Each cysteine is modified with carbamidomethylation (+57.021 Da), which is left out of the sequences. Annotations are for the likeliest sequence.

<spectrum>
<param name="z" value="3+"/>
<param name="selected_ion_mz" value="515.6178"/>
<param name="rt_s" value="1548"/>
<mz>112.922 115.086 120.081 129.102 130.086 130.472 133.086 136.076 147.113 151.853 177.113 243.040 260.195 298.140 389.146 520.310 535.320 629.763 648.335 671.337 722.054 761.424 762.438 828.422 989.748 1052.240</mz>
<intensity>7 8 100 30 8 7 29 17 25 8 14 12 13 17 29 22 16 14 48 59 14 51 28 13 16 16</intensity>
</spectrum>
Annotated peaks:
m/z 129.102: y1-18
m/z 130.086: y1-17
m/z 147.113: y1
m/z 260.195: y2
m/z 389.146: int(IDC)
m/z 648.335: y5
m/z 671.337: b6
m/z 761.424: y6
m/z 762.438: y6 13C
ID: KAIENDLIDCLLK (prob. 0.90)
Mods: only the fixed ones
Molecular formula: C67H117N17O22S
Calculated mass: 1543.8280 Da
Error: +2.3 ppm
Intensity explained: 47%
Cleavages seen: 5 of 12
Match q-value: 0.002
Precursor neutral mass: 1543.832 Da
Order not fixed by the main ion series: K1-D6, D9-L11

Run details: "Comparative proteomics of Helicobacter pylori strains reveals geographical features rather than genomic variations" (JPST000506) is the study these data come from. Conditions of this sample: organism: Helicobacter pylori. The protease used was trypsin.